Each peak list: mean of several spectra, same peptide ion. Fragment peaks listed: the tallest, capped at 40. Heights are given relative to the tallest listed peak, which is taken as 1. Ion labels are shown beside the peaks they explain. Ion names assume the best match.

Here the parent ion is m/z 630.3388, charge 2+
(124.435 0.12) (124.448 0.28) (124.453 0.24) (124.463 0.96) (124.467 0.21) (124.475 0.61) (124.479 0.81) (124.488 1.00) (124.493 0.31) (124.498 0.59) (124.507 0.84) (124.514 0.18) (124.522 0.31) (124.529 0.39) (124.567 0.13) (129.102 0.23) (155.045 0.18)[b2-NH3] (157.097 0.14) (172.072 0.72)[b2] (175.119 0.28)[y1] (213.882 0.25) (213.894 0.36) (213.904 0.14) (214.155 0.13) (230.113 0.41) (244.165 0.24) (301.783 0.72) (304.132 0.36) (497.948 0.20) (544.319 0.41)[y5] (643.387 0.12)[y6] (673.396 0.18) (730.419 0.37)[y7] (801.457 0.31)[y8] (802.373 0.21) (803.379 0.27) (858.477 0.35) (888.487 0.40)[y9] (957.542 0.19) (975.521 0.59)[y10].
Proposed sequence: GNISSASVGAIQR
Reliability: 99%
Formula: C51H90N18O19
Monoisotopic mass: 1258.6630 Da
Bonds covered: 8 of 12
From protein: Uncharacterized protein YjgR (yjgR, P39342)
Position in protein: 173-185
Species: Escherichia coli

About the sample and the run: The sample under study is from Escherichia coli. Which fragmentation method? HCD.